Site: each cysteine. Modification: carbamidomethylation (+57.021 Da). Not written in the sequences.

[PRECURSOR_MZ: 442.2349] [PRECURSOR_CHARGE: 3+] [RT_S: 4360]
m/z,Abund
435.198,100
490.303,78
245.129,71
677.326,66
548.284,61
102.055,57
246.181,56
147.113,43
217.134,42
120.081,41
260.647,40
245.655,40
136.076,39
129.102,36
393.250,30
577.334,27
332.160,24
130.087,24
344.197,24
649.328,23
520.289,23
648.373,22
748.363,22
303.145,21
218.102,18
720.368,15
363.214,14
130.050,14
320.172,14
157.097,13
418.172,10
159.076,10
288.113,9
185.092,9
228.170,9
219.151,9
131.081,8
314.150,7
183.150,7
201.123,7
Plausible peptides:
  YRDLEASPFVK	99%
Formula: C61H93N15O18; Calculated mass: 1323.6823 Da; Precursor mass error: +0.4 ppm; Share of listed intensity explained: 92%; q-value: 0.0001; Precursor neutral mass: 1323.683 Da; Stretches of unproven order: Y1-R2
What each peak is: immonium E 102.055 | immonium F 120.081 | y1-H2O 129.102 | y1-NH3 130.087 | int. AS-CO 131.081 | immonium Y 136.076 | y1 147.113 | int. SP-CO 157.097 | int. AS 159.076 | int. SP 185.092 | int. PF-CO 217.134 | b3(2+) 218.102 | y2-H2O 228.170 | int. PF 245.129 | y4(2+) 245.655 | y2 246.181 | b2-NH3 303.145 | int. SPF-H2O 314.150 | b2 320.172 | int. SPF 332.160 | int. PFV 344.197 | y3 393.250 | b3-NH3 418.172 | b3 435.198 | y4 490.303 | a4 520.289 | b4 548.284 | y5 577.334 | y6 648.373 | a5 649.328 | b5 677.326 | a6 720.368 | b6 748.363

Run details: Species listed for the study: Caenorhabditis elegans and Homo sapiens. enzyme=trypsin. The instrument in this experiment was Q Exactive HF; ions were fragmented by HCD.